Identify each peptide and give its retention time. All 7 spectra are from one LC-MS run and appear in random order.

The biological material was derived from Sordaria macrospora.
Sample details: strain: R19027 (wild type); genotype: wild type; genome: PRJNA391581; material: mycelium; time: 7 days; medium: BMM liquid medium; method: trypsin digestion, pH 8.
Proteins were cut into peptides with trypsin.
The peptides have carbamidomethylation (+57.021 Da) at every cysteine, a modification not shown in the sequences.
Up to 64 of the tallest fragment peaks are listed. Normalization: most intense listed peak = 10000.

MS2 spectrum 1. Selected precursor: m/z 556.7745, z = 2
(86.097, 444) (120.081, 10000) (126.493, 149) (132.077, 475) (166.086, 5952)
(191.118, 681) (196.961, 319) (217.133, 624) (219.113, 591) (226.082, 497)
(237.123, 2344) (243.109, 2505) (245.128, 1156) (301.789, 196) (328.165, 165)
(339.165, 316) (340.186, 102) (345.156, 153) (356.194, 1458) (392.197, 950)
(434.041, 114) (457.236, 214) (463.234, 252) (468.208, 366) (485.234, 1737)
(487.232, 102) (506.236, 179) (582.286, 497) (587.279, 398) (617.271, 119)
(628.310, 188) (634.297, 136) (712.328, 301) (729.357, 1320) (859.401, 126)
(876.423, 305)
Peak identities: immonium L/I (86.097); immonium F (120.081); y(1)+ (166.086); int(PF-CO) (217.133); y(2)-H2O+ (219.113); b(2)-NH3+ (226.082); y(2)+ (237.123); b(2)+ (243.109); int(PF) (245.128); b(3)-NH3+ (339.165); int(LEP) (340.186); b(3)+ (356.194); int(PFF) (392.197); a(4)+ (457.236); int(PFFA) (463.234); b(4)-NH3+ (468.208); b(4)+ (485.234); b(5)+ (582.286); y(5)+ (628.310); b(6)-NH3+ (712.328); b(6)+ (729.357); b(7)-NH3+ (859.401); b(7)+ (876.423)
Proposed sequence: NQLEPFFAF (99%)
RT: 98.5 min

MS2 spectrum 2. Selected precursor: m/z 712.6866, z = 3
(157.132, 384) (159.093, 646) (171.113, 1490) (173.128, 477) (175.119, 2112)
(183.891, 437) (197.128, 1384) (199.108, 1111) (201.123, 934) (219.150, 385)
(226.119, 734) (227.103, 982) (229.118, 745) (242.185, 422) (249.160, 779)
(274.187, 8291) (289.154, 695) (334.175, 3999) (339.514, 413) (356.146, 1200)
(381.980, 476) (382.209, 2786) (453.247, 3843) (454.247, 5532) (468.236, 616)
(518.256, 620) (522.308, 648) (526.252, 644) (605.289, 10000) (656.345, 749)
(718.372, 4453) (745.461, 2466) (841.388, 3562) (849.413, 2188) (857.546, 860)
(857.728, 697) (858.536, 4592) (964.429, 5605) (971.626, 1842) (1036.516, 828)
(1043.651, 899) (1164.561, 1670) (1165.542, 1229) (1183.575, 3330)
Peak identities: b(2)+ (171.113); int(LS-CO) (173.128); y(1)+ (175.119); int(PE-CO) (199.108); int(LS) (201.123); int(PE) (227.103); int(LD) (229.118); y(2)+ (274.187); b(3)+ (334.175); int(PEE) (356.146); y(4)+ (518.256); int(PEEGL) (526.252); y(5)+ (605.289); y(6)+ (718.372); y(7)+ (849.413); y(8)+ (964.429); y(10)+ (1164.561)
Proposed sequence: AVYLPEEGLSLDMLSEDVR (99%)
RT: 89.6 min

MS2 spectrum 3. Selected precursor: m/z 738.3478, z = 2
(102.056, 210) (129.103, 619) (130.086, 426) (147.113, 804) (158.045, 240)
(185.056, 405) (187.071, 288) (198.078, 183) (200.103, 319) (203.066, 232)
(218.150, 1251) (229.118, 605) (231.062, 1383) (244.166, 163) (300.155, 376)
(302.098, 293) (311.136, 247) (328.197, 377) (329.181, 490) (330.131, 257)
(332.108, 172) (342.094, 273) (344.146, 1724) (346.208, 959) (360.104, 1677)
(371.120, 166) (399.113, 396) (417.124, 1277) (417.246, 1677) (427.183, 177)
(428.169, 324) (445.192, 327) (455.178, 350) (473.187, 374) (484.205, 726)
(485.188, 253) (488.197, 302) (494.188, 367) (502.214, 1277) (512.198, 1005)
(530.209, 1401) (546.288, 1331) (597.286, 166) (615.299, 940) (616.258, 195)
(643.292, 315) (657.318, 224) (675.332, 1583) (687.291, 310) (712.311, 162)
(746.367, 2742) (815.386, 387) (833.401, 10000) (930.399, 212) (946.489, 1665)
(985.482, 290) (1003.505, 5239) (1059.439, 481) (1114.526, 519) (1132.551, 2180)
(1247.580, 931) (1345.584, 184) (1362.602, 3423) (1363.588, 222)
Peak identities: immonium E (102.056); y(1)-H2O+ (129.103); y(1)-NH3+ (130.086); y(1)+ (147.113); int(EG) (187.071); int(AQ) (200.103); int(N(deam)D-CO) (203.066); y(2)+ (218.150); b(2)+ (229.118); int(N(deam)D) (231.062); int(EGL) (300.155); int(DEG) (302.098); y(3)-H2O+ (328.197); y(3)-NH3+ (329.181); int(AEE) (330.131); int(N(deam)DE-H2O) (342.094); b(3)+ (344.146); y(3)+ (346.208); int(N(deam)DE) (360.104); int(N(deam)DEG) (417.124); y(4)+ (417.246); a(4)+ (445.192); b(4)-H2O+ (455.178); b(4)+ (473.187); a(5)+ (502.214); b(5)-H2O+ (512.198); b(5)+ (530.209); y(5)+ (546.288); a(6)+ (615.299); b(6)+ (643.292); y(6)-H2O+ (657.318); y(6)+ (675.332); b(7)-H2O+ (712.311); y(7)+ (746.367); y(8)-H2O+ (815.386); y(8)+ (833.401); b(9)+ (930.399); y(9)+ (946.489); y(10)+ (1003.505); b(10)+ (1059.439); y(11)+ (1132.551); y(12)+ (1247.580); y(13)-NH3+ (1345.584); y(13)+ (1362.602)
Proposed sequence: IN(deam)DEGLSAEEAQAK (99%)
RT: 28.7 min

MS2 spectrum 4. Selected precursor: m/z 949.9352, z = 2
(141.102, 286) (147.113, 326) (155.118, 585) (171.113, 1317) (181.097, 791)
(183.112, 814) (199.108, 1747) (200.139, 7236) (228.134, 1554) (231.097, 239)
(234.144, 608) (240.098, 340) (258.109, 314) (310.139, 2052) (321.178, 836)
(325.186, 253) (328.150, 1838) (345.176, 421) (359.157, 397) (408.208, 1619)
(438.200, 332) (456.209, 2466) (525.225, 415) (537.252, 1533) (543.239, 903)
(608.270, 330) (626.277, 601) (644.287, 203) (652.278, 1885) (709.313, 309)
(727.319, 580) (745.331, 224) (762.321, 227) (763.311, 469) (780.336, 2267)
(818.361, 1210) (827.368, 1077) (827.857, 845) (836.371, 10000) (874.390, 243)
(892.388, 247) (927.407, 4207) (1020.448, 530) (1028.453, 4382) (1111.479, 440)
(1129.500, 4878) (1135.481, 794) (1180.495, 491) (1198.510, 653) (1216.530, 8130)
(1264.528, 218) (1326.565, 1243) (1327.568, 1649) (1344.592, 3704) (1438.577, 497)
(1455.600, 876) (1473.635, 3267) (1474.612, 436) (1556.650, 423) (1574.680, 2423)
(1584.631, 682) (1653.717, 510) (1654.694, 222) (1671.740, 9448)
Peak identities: y(1)+ (147.113); int(PT-CO) (171.113); int(PT-H2O) (181.097); int(PT) (199.108); a(2)+ (200.139); b(2)+ (228.134); int(TE) (231.097); y(2)+ (234.144); int(EQ-H2O) (240.098); int(EQ) (258.109); int(PTE-H2O) (310.139); y(3)+ (321.178); b(3)+ (325.186); int(PTE) (328.150); int(TEQ) (359.157); y(4)+ (408.208); int(PTEQ) (456.209); y(5)+ (537.252); int(PTEQS) (543.239); int(PTEQST) (644.287); y(6)+ (652.278); y(7)-H2O+ (762.321); y(7)-NH3+ (763.311); y(7)+ (780.336); y(15)-H2O++ (827.368); y(15)-NH3++ (827.857); y(15)++ (836.371); y(8)+ (927.407); y(9)+ (1028.453); y(10)+ (1129.500); y(11)+ (1216.530); y(12)-NH3+ (1327.568); y(12)+ (1344.592); y(13)+ (1473.635); y(14)+ (1574.680); y(15)-H2O+ (1653.717); y(15)-NH3+ (1654.694); y(15)+ (1671.740)
Proposed sequence: NIPTEQSTTFQDQ(deam)SSSK (99%)
RT: 29.2 min

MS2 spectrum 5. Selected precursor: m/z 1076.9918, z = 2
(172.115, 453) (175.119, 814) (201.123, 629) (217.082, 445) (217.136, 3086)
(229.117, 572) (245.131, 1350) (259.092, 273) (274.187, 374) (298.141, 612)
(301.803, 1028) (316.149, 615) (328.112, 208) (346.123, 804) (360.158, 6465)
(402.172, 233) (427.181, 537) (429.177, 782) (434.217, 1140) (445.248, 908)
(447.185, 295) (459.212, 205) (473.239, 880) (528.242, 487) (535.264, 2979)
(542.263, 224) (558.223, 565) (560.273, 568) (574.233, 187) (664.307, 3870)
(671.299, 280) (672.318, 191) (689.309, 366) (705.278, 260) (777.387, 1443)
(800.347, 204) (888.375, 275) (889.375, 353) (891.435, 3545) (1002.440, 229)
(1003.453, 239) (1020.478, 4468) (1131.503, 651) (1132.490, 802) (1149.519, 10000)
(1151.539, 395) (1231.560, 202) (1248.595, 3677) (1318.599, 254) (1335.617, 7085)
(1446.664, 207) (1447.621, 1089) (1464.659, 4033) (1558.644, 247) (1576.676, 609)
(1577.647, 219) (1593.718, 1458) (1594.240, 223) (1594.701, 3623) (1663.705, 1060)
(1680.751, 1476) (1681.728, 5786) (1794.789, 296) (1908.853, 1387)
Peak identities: y(1)+ (175.119); int(LS) (201.123); int(SE) (217.082); a(2)+ (217.136); int(ID) (229.117); b(2)+ (245.131); int(EE) (259.092); y(2)+ (274.187); int(DLS-H2O) (298.141); int(DLS) (316.149); int(SEE-H2O) (328.112); int(SEE) (346.123); b(3)+ (360.158); y(3)+ (434.217); a(4)+ (445.248); b(4)+ (473.239); y(4)+ (535.264); b(5)-H2O+ (542.263); b(5)+ (560.273); y(5)+ (664.307); b(6)-H2O+ (671.299); b(6)+ (689.309); y(6)+ (777.387); b(7)-H2O+ (800.347); y(7)+ (891.435); y(8)-NH3+ (1003.453); y(8)+ (1020.478); y(9)-H2O+ (1131.503); y(9)-NH3+ (1132.490); y(9)+ (1149.519); y(10)-NH3+ (1231.560); y(10)+ (1248.595); y(11)-NH3+ (1318.599); y(11)+ (1335.617); y(12)-H2O+ (1446.664); y(12)-NH3+ (1447.621); y(12)+ (1464.659); y(13)-NH3+ (1576.676); y(13)+ (1593.718); y(14)-NH3+ (1663.705); y(14)+ (1680.751); y(16)+ (1908.853)
Proposed sequence: MIDLSEESVEENIETCVR (99%)
RT: 68.2 min

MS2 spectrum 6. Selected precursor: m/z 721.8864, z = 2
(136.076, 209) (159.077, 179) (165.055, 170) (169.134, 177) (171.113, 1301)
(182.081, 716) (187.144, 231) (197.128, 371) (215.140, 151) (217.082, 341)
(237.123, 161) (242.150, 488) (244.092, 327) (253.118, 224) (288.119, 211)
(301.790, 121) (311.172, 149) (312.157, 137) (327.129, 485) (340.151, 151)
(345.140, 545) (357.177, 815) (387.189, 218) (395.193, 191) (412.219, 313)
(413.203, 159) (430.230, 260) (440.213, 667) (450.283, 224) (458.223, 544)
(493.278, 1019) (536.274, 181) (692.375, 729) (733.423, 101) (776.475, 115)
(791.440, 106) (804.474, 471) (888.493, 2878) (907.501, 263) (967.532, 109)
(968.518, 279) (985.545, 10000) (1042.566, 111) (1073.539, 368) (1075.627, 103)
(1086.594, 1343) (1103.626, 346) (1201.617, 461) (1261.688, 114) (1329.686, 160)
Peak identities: immonium Y (136.076); int(SA) (159.077); int(PV-CO) (169.134); b(2)+ (171.113); y(1)+ (182.081); int(PV) (197.128); int(DT) (217.082); b(3)+ (242.150); int(GAD) (244.092); y(2)+ (253.118); int(ADT) (288.119); y(3)+ (340.151); int(GADT) (345.140); b(4)+ (357.177); a(5)+ (430.230); b(5)-H2O+ (440.213); int(PPVR) (450.283); b(5)+ (458.223); y(9)++ (493.278); y(5)+ (536.274); y(6)+ (692.375); y(7)+ (791.440); y(8)+ (888.493); b(9)+ (907.501); y(9)-H2O+ (967.532); y(9)-NH3+ (968.518); y(9)+ (985.545); a(11)+ (1075.627); y(10)+ (1086.594); b(11)+ (1103.626); y(11)+ (1201.617); b(13)+ (1261.688); y(13)+ (1329.686)
Proposed sequence: LGADTPPVRPVSAY (99%)
RT: 45.2 min

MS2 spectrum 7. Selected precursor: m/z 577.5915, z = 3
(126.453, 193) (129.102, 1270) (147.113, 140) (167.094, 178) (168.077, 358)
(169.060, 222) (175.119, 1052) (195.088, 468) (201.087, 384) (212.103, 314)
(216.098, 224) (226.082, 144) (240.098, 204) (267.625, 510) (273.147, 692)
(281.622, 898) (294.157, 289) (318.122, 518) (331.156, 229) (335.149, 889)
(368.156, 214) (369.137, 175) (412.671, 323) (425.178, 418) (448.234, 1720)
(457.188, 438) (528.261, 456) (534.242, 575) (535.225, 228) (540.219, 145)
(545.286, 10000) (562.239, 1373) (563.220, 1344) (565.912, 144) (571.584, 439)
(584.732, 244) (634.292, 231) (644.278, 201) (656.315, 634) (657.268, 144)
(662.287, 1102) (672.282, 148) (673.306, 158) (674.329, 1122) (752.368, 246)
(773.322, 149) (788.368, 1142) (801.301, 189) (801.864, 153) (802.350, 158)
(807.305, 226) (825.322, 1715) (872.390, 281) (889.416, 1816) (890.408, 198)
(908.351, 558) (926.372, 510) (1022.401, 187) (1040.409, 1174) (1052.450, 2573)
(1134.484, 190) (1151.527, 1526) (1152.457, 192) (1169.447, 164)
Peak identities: int(GH-CO) (167.094); y(2)++ (168.077); b(2)-NH3+ (169.060); y(1)+ (175.119); int(GH) (195.088); int(AE) (201.087); int(TN) (216.098); b(3)-NH3+ (240.098); y(4)++ (273.147); b(6)-H2O++ (281.622); int(GHV) (294.157); y(2)-NH3+ (318.122); b(7)-H2O++ (331.156); y(2)+ (335.149); b(4)-H2O+ (368.156); b(4)-NH3+ (369.137); b(8)-H2O++ (412.671); b(5)-H2O+ (425.178); y(3)+ (448.234); int(GHVM(diox)) (457.188); y(4)-NH3+ (528.261); y(4)+ (545.286); b(6)-H2O+ (562.239); b(6)-NH3+ (563.220); precursor-H2O+++ (571.584); b(11)-H2O++ (584.732); y(5)-H2O+ (656.315); b(7)-NH3+ (662.287); y(11)++ (673.306); y(5)+ (674.329); y(6)+ (788.368); y(14)++ (801.864); b(8)-NH3+ (825.322); y(7)-NH3+ (872.390); y(7)+ (889.416); b(9)-NH3+ (926.372); b(10)-NH3+ (1040.409); y(8)+ (1052.450); y(9)-NH3+ (1134.484); y(9)+ (1151.527); b(11)-NH3+ (1169.447)
Proposed sequence: QGAEGHVM(diox)TNEPLCR (90%)
RT: 13.1 min